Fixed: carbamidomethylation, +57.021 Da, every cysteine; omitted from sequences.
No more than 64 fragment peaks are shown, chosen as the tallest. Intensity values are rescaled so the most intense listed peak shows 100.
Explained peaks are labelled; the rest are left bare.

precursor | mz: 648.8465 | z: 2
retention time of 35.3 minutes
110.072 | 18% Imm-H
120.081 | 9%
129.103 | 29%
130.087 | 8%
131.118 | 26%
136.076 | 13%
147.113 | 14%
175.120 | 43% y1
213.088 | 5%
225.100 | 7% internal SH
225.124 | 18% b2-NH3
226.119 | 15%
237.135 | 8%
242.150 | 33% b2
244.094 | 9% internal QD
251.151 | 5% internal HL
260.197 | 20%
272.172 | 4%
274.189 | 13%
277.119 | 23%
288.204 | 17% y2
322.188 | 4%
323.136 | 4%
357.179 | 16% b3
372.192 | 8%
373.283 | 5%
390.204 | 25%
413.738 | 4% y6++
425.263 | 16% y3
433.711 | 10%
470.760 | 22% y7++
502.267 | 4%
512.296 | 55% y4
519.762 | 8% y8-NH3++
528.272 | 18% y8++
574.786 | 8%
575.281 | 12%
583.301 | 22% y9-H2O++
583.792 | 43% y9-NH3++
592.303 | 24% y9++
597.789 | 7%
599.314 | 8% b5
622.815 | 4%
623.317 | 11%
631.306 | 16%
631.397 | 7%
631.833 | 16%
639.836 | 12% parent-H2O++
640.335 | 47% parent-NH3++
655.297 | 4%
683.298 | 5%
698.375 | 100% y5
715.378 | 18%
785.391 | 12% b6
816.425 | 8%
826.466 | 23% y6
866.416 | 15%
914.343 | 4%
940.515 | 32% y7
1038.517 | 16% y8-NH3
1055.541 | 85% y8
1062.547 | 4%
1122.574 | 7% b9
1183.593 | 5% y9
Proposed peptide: LQDNKWSHLR
Assignment confidence: 99%
PTMs: none
Formula: C57H89N19O16
Explained intensity: 65%
Protein's organism: Homo sapiens
Precursor neutral mass: 1295.678 Da
Order taken from the database: none

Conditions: Species: Homo sapiens. Fragmentation: HCD.